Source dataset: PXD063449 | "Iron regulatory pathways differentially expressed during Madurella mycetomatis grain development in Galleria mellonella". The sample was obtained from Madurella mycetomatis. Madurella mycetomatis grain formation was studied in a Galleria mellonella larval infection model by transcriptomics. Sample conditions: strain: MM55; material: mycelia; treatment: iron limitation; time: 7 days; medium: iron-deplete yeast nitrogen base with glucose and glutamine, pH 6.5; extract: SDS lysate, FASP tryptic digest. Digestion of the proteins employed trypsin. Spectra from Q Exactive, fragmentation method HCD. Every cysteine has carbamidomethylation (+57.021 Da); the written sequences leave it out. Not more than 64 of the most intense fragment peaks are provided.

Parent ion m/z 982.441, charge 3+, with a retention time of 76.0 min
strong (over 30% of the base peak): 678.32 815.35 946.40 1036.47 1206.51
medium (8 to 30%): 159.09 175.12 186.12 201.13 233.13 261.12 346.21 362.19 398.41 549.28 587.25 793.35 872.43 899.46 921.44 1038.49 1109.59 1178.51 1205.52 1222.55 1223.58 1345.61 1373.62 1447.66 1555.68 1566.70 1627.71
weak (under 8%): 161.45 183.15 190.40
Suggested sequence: RADDELDMPYLAGFEWDKDESWTR [99%]
Monoisotopic mass: 2944.2974 Da
Intensity explained: 73%
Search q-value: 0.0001
Protein: DUF6699 domain-containing protein (MMYC01_206464, A0A175VVU3)
Taxon: Madurella mycetomatis
Peak annotations:
ion	m/z
imm W	159.09
y(1)	175.12
int PY-CO	233.13
int PY	261.12
y(4)	549.28
b(5)	587.25
y(5)	678.32
y(6)	793.35
b(7)	815.35
y(7)	921.44
b(8)	946.40
y(8)	1036.47
a(10)	1178.51
y(9)-NH3	1205.52
b(10)	1206.51
y(9)	1222.55
b(12)-NH3	1373.62
b(13)	1447.66
y(12)	1555.68